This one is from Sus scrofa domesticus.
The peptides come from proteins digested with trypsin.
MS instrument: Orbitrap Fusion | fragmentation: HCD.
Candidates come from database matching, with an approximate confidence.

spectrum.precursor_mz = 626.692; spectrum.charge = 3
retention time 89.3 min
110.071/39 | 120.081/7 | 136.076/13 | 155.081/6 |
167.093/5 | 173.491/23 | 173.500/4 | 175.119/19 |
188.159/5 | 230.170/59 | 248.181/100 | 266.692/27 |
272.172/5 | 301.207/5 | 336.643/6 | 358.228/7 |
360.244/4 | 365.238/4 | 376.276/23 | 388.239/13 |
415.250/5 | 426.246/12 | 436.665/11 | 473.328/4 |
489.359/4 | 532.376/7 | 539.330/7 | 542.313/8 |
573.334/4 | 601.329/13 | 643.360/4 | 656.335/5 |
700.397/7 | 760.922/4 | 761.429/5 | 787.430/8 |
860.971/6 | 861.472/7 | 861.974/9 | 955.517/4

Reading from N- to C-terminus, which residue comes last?
R, that is, arginine.

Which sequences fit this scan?
  (+229.16)-QGWVSPAYLDK(+229.16)R, probability 0.99

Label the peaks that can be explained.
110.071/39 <unassigned> | 120.081/7 <unassigned> | 136.076/13 <immonium Y> | 155.081/6 <unassigned> |
167.093/5 <unassigned> | 173.491/23 <unassigned> | 173.500/4 <unassigned> | 175.119/19 <y1> |
188.159/5 <unassigned> | 230.170/59 <whole tag> | 248.181/100 <unassigned> | 266.692/27 <y2 2+> |
272.172/5 <unassigned> | 301.207/5 <unassigned> | 336.643/6 <unassigned> | 358.228/7 <b1> |
360.244/4 <unassigned> | 365.238/4 <unassigned> | 376.276/23 <unassigned> | 388.239/13 <unassigned> |
415.250/5 <b2> | 426.246/12 <unassigned> | 436.665/11 <unassigned> | 473.328/4 <unassigned> |
489.359/4 <unassigned> | 532.376/7 <y2> | 539.330/7 <unassigned> | 542.313/8 <unassigned> |
573.334/4 <a3> | 601.329/13 <b3> | 643.360/4 <unassigned> | 656.335/5 <unassigned> |
700.397/7 <b4> | 760.922/4 <y11 2+> | 761.429/5 <y11 2+ isotope> | 787.430/8 <b5> |
860.971/6 <unassigned> | 861.472/7 <unassigned> | 861.974/9 <unassigned> | 955.517/4 <b7>

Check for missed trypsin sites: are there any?
1, namely after K11.

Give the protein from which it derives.
Obscurin (OBSCN, A0A8W4FKS7), residues 6267 to 6278; number of other genes with the same peptide: 8.

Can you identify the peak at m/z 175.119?
At m/z 175.119: y1, corresponding to the last residue (R), charge 1+.